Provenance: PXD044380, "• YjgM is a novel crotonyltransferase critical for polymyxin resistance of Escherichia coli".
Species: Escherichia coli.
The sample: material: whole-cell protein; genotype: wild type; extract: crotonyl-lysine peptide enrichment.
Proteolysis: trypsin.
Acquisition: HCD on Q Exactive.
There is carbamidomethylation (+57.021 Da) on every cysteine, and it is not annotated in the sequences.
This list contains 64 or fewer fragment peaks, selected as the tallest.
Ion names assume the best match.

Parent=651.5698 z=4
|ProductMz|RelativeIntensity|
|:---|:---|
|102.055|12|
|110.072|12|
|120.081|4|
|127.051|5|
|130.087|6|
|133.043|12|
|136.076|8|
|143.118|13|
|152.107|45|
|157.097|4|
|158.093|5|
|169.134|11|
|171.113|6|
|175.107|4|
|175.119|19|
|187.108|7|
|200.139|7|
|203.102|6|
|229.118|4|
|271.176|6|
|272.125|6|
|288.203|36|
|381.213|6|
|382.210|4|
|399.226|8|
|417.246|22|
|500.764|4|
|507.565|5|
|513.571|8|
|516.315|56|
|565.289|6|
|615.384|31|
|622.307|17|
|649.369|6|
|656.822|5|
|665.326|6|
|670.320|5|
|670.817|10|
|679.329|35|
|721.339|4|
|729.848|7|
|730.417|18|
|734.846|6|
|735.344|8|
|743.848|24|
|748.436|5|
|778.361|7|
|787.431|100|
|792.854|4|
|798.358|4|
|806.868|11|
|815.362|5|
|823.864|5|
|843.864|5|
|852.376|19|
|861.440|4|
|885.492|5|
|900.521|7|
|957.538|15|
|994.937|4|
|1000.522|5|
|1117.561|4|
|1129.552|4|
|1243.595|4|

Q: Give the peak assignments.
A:
mz,ion
175.119,y1
288.203,y2
417.246,y3
516.315,y4
615.384,y5
730.417,y6
787.431,y7
900.521,y8
957.538,y9
1117.561,y10
203.102,b2
399.226,b3
649.369,b5
748.436,b6
885.492,b7
1000.522,b8
500.764,b8^2+
1129.552,b9
565.289,b9^2+
1243.595,b10
622.307,b10^2+
679.329,b11^2+
743.848,b12^2+
823.864,b13^2+
852.376,b14^2+
994.937,b17^2+
158.093,y1-17
271.176,y2-17
381.213,b3-18
670.320,b11-18^2+
670.817,b11-17^2+
734.846,b12-18^2+
735.344,b12-17^2+
815.362,b13-17^2+
843.864,b14-17^2+
175.107,a2
143.118,internal-GI-28
171.113,internal-GI
229.118,internal-VE
272.125,internal-GDV
102.055,Imm-E
110.072,Imm-H
133.043,Imm-C(cam)

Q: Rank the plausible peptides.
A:
  TTK[Crotonyl]LHVHDENNECGIGDVVEIR, probability 0.99

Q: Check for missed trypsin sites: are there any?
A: Count: 0.

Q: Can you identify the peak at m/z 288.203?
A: The signal at m/z 288.203 corresponds to y2, namely the last 2 residues (IR), charge 1+.